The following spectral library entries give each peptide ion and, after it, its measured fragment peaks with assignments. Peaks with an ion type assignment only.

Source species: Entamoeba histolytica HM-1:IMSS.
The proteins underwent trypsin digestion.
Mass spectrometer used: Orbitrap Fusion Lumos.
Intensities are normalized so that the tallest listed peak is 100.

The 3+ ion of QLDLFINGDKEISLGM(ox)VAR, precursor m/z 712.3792
175.119/59 <y1>;
214.155/84 <a2>;
225.124/29 <b2-NH3>;
242.150/29 <b2>;
339.167/37 <b3-H2O>;
340.149/31 <b3-NH3>;
357.176/21 <b3>;
376.187/27 <internal-DLF>;
453.235/42 <b4-NH3>;
485.284/43 <y5-CH4SO>;
549.282/67 <y5>;
598.367/21 <y6-CH4SO>;
599.318/31 <b5-H2O>;
600.303/26 <b5-NH3>;
628.321/22 <b11-H2O++>;
662.364/34 <y6>;
685.398/87 <y7-CH4SO>;
703.359/46 <y13++>;
706.370/24 <parent-H2O+++>;
706.708/36 <parent-NH3+++>;
727.902/28 <y14-CH4SO++>;
749.397/100 <y7>;
759.900/42 <y14++>;
798.483/52 <y8-CH4SO>;
801.435/34 <y15-CH4SO++>;
833.435/51 <y15++>;
862.482/51 <y8>;
915.492/29 <y17-CH4SO++>;
915.993/37 <y17-CH4SO++ M+1>;
927.526/39 <y9-CH4SO>;
947.490/42 <y17++>;
991.522/42 <y9>;
998.491/22 <b9-H2O>;
1341.719/21 <y13-CH4SO>
P(correct): 99%

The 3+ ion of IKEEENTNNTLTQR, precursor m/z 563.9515
175.119/38 <y1>;
198.087/18 <internal-NT-H2O>;
216.098/27 <internal-NT>;
240.135/11 <internal-KE-H2O>;
258.145/14 <internal-KE>;
303.180/19 <y2>;
404.225/100 <y3>;
500.283/26 <y4-NH3>;
517.310/83 <y4>;
618.356/50 <y5>;
715.369/12 <y6-NH3>;
732.400/56 <y6>;
846.438/16 <y7>;
958.443/13 <b8>
P(correct): 99%

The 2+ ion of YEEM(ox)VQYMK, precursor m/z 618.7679
129.102/11 <y1-H2O>;
130.086/7 <y1-NH3>;
136.076/100 <immonium Y>;
147.113/15 <y1>;
228.134/4 <internal-VQ>;
247.109/3 <internal-M(ox)V>;
259.074/4 <internal-EM(ox)-H2O>;
265.118/43 <a2>;
277.085/3 <internal-EM(ox)>;
278.153/8 <y2>;
293.113/18 <b2>;
375.169/3 <internal-M(ox)VQ>;
391.197/2 <internal-VQY>;
422.156/5 <b3>;
441.217/12 <y3>;
551.263/2 <y4-H2O>;
552.248/5 <y4-NH3>;
569.194/3 <b4>;
569.275/9 <y4>;
668.343/9 <y5>;
751.380/6 <y6-CH4SO>;
815.379/5 <y6>;
880.422/17 <y7-CH4SO>;
926.409/3 <y7-H2O>;
944.420/14 <y7>;
1009.465/8 <y8-CH4SO>;
1073.463/7 <y8>
P(correct): 99%

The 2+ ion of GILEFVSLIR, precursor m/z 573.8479
120.081/16 <immonium F>;
143.118/64 <a2>;
158.092/1 <y1-NH3>;
171.113/32 <b2>;
175.119/19 <y1>;
199.181/3 <internal-IL-CO>;
201.123/3 <internal-SL>;
215.139/22 <internal-LE-CO>;
219.149/4 <internal-FV-CO>;
227.176/1 <internal-IL>;
243.134/30 <internal-LE>;
247.144/3 <internal-FV>;
249.123/2 <internal-EF-CO>;
271.176/4 <y2-NH3>;
277.118/2 <internal-EF>;
284.197/17 <b3>;
288.203/5 <y2>;
314.207/1 <internal-SLI>;
384.261/1 <y3-NH3>;
385.245/3 <a4>;
390.203/7 <internal-LEF>;
401.287/6 <y3>;
413.240/3 <b4>;
471.294/2 <y4-NH3>;
488.319/37 <y4>;
564.842/2 <parent-H2O++>;
587.387/40 <y5>;
716.446/1 <y6-H2O>;
717.434/2 <y6-NH3>;
734.455/100 <y6>;
845.487/8 <y7-H2O>;
863.497/82 <y7>;
958.570/2 <y8-H2O>;
976.581/47 <y8>
P(correct): 99%

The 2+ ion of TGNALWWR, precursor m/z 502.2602
131.081/25 <a2>;
158.092/18 <y1-NH3>;
159.076/47 <b2>;
159.091/23 <immonium W>;
175.119/74 <y1>;
243.109/29 <internal-GNA>;
273.119/34 <b3>;
361.199/31 <y2>;
547.277/100 <y3>;
660.361/74 <y4>;
731.398/58 <y5>;
845.439/44 <y6>;
885.437/17 <y7-NH3>;
902.463/25 <y7>
P(correct): 99%